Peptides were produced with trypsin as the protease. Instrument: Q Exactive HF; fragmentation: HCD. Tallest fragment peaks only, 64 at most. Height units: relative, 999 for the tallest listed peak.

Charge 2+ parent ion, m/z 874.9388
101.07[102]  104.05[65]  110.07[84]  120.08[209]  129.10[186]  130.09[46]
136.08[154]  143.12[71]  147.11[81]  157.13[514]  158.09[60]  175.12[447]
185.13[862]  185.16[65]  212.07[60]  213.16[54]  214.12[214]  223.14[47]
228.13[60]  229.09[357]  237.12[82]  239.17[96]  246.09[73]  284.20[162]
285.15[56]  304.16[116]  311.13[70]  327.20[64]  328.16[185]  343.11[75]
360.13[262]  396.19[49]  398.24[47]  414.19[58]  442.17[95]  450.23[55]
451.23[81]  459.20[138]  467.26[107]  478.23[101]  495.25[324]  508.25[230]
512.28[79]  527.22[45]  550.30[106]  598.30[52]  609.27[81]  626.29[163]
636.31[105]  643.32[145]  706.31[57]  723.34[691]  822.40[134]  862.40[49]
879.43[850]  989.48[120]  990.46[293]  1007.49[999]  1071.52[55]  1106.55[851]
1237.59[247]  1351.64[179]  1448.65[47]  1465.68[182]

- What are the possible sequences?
  ALVNNMVQGVSQGFER [0.99]

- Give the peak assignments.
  {"immonium Q": 101.07, "immonium M": 104.05, "immonium F": 120.08, "a2+": 157.13, "y1-NH3+": 158.09, "y1+": 175.12, "b2+": 185.13, "LV-CO internal": 185.16, "LV internal": 213.16, "VN internal": 214.12, "VQ internal": 228.13, "NN internal": 229.09, "NM internal": 246.09, "b3+": 284.20, "VQG internal": 285.15, "y2+": 304.16, "LVN internal": 327.20, "VNN internal": 328.16, "NNM internal": 360.13, "b4+": 398.24, "y3+": 451.23, "VNNM internal": 459.20, "b5-NH3+": 495.25, "y4+": 508.25, "b5+": 512.28, "b6-NH3+": 626.29, "y5+": 636.31, "b6+": 643.32, "y6-NH3+": 706.31, "y6+": 723.34, "y7+": 822.40, "y8-NH3+": 862.40, "y8+": 879.43, "y9-H2O+": 989.48, "y9-NH3+": 990.46, "y9+": 1007.49, "y10+": 1106.55, "y11+": 1237.59, "y12+": 1351.64, "y13-NH3+": 1448.65, "y13+": 1465.68}

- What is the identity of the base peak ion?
  At m/z 1007.49: y9+, corresponding to the last 9 residues (QGVSQGFER), charge 1+.

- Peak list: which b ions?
  b2, b3, b4, b5 and b6.

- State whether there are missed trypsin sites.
  The peptide contains none.

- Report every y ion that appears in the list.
  y1, y2, y3, y4, y5, y6, y7, y8, y9, y10, y11, y12 and y13.